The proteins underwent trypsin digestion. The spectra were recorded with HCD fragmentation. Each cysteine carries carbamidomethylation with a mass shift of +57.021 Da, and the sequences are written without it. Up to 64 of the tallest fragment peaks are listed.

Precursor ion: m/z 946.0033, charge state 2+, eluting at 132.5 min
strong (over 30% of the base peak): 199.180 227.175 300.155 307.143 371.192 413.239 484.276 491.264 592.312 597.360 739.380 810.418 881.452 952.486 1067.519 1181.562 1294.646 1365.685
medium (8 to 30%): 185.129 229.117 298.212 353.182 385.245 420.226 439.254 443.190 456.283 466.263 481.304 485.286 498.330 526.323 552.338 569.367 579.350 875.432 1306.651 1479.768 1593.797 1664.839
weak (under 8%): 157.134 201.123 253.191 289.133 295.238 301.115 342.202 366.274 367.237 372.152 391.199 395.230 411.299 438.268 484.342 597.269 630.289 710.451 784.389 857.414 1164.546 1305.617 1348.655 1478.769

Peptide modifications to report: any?
No, there is none to report.

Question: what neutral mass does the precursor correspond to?
The m/z less the proton mass (1.00728), all multiplied by 2, is 1889.992 Da.

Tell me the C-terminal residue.
Lysine, symbol K.

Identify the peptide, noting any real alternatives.
ILADLAINDAAAFTALCK
ID confidence: 99%

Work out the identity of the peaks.
157.134 → internal LA-CO
185.129 → internal LA
199.180 → a2
201.123 → internal DL-CO
227.175 → b2
229.117 → internal DL
289.133 → y2-H2O
298.212 → b3
300.155 → internal LAD
301.115 → internal NDA
307.143 → y2
371.192 → internal ADLA
372.152 → internal NDAA
385.245 → a4
391.199 → internal AAFT
395.230 → b4-H2O
413.239 → b4
420.226 → y3
491.264 → y4
498.330 → a5
526.323 → b5
569.367 → a6
579.350 → b6-H2O
592.312 → y5
597.360 → b6
710.451 → b7
739.380 → y6
810.418 → y7
881.452 → y8
952.486 → y9
1067.519 → y10
1181.562 → y11
1294.646 → y12
1348.655 → y13-NH3
1365.685 → y13
1478.769 → y14
1479.768 → y14 isotope
1593.797 → y15
1664.839 → y16